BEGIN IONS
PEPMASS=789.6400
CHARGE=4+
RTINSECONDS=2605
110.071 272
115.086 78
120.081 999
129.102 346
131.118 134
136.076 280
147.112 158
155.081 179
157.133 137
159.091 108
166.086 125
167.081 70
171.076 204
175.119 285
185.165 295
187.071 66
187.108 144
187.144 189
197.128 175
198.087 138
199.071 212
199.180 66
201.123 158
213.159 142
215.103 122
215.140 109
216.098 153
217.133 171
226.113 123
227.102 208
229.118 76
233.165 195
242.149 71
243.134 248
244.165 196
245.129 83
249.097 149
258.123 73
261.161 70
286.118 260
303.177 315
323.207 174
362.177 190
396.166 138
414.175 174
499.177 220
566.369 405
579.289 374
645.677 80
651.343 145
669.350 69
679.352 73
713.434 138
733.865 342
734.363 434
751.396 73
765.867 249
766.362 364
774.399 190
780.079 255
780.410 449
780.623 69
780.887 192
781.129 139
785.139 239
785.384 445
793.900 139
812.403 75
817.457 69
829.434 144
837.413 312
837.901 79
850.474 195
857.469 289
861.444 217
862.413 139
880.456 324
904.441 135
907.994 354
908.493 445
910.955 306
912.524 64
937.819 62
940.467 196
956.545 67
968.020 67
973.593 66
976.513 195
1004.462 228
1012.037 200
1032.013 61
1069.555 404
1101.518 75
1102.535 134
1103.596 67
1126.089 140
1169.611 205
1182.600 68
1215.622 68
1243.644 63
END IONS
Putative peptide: QSEGDGPFSIDAHTGLLQLERPLDFEQR
Assignment confidence: 0.99
Calculated monoisotopic mass: 3154.5320 Da | Precursor neutral mass: 3154.531 Da
Fragment assignments: 175.119: y1 | 303.177: y2 | 579.289: y4 | 904.441: y7 | 857.469: y14++ | 907.994: y15++ | 976.513: y16++ | 651.343: y16+++ | 1012.037: y17++ | 1069.555: y18++ | 1126.089: y19++ | 1169.611: y20++ | 780.079: y20+++ | 861.444: y22+++ | 880.456: y23+++ | 937.819: y25+++ | 216.098: b2 | 968.020: y16-NH3++ | 198.087: b2-H2O | 199.071: b2-NH3 | 499.177: b5-H2O | 785.139: prec-H2O++++ | 785.384: prec-NH3++++ | 110.071: H immonium | 120.081: F immonium | 780.410: y20+++ isotope | 908.493: y15++ isotope

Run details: The biological material was derived from Homo sapiens. The study characterises the normal human urinary proteome and endogenous peptidome as a reference for biomarker discovery. Urine from six healthy individuals was separated by ultrafiltration into a protein fraction and an endogenous peptide fraction, which were each fractionated and analysed by LC-MS/MS in duplicate injections. The sample: material: urine; clinical group: healthy; extract: protein fraction (ultrafiltration retentate, digested); fraction: fraction 6; method: LC-MS/MS, Q Exactive. Fragmented by HCD.